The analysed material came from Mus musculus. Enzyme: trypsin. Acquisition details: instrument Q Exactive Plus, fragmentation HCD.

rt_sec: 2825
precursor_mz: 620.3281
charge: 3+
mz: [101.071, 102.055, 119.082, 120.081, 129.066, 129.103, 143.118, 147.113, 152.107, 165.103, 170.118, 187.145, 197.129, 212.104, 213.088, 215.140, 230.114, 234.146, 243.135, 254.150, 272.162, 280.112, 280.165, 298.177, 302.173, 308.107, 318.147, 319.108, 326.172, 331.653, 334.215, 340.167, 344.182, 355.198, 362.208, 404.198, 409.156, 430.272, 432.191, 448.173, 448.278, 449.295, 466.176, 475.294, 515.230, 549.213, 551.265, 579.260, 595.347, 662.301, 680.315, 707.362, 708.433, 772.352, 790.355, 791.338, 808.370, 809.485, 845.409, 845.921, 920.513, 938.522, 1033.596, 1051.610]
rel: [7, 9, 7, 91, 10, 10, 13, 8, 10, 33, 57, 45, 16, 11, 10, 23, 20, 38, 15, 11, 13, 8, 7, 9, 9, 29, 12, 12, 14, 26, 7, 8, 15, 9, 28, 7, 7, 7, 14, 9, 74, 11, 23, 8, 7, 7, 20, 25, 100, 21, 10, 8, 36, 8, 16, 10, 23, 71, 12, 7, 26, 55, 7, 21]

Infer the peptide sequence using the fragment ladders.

At charge 3+, a precursor m/z of 620.3281 gives a neutral mass of 1857.962 Da.

y-ion ladder, read starting at the C-terminus, from H2O plus a proton (19.018):
y1 147.113: +128.095 = K
y2 234.146: +87.033 = S
y ion 448.278: +214.132 = possibly L/I + T
y ion 595.347: +147.069 = F
y ion 708.433: +113.086 = L/I
y ion 809.485: +101.052 = T
y ion 938.522: +129.037 = E
y ion 1051.610: +113.088 = L/I
From the final y ion to the full peptide (MH+): 807.36 = unidentified residues

The b ladder begins at 1.007 (a proton) and is read from the N-terminus:
b2 308.107: +307.100 = possibly C(+57.02) + F
b3 409.156: +101.049 = T
b4 466.176: +57.020 = G
b5 579.260: +113.084 = L/I
b6 680.315: +101.055 = T
b7 808.370: +128.055 = Q

From these steps alone: [307.100 Da]TGLTQLETLF[214.132 Da]SK. Leu and Ile weigh the same, so both are written L.

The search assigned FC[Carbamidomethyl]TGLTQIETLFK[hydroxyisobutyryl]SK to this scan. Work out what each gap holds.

307.100 Da is FC[Carbamidomethyl], whose residues add up to 307.099.
214.132 Da is K[hydroxyisobutyryl], whose residues add up to 214.132.
Calculated mass 1857.955 Da; observed 1857.962 Da.

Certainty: fairly high
Assignments:
147.113 y1
234.146 y2
448.278 y3
595.347 y4
298.177 y4^2
708.433 y5
809.485 y6
938.522 y7
1051.610 y8
308.107 b2
409.156 b3
466.176 b4
579.260 b5
680.315 b6
808.370 b7
129.103 y1-H2O
430.272 y3-H2O
920.513 y7-H2O
1033.596 y8-H2O
662.301 b6-H2O
790.355 b7-H2O
791.338 b7-NH3
280.112 a2
551.265 a5
187.145 LT-CO internal
197.129 LT-H2O internal
212.104 TQ-H2O internal
215.140 LT internal
230.114 TQ internal
243.135 IE internal
254.150 TGL-H2O internal
272.162 TGL internal
302.173 K[hydroxyisobutyryl]S internal
319.108 C[Carbamidomethyl]TG internal
326.172 IET-H2O internal
334.215 FK[hydroxyisobutyryl]-CO internal
344.182 IET internal
362.208 FK[hydroxyisobutyryl] internal
432.191 C[Carbamidomethyl]TGL internal
475.294 LFK[hydroxyisobutyryl] internal
101.071 Q immonium
102.055 E immonium
120.081 F immonium